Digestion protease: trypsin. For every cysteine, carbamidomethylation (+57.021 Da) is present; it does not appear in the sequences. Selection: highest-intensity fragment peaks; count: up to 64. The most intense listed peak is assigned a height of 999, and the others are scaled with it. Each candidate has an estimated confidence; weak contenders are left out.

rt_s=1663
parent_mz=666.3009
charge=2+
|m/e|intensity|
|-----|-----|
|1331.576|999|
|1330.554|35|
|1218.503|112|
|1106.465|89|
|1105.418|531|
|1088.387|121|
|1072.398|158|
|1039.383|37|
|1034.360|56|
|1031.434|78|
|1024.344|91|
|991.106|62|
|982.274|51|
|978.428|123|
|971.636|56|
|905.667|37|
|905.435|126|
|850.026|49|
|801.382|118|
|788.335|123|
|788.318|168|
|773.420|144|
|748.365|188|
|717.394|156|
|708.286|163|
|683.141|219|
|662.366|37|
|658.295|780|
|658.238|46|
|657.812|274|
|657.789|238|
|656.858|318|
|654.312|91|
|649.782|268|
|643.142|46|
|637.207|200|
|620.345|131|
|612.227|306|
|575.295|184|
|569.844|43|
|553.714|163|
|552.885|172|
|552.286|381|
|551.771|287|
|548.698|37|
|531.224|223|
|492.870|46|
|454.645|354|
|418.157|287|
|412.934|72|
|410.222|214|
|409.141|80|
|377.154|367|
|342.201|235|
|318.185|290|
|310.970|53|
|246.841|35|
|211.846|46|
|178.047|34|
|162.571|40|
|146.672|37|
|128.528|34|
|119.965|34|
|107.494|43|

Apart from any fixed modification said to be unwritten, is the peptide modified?
Yes. Modification entry: phosphorylation on Y9.

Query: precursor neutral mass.
It comes to 1330.587 Da, via (m/z − 1.00728) × 2.

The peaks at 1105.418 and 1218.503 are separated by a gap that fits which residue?
The gap equals 113.085 and corresponds to leucine or isoleucine (L/I), which has a residue mass of 113.084.

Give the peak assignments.
788.335 -> y5; 1105.418 -> y8; 1218.503 -> y9; 342.201 -> b3; 1088.387 -> y8-17; 654.312 -> b6-18; 657.789 -> parent-17^2

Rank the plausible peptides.
1) LLDSDQELY[Phospho]R | 99%

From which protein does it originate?
Beta-adrenergic receptor kinase 1 (GRK2, P25098), residues 498 to 507.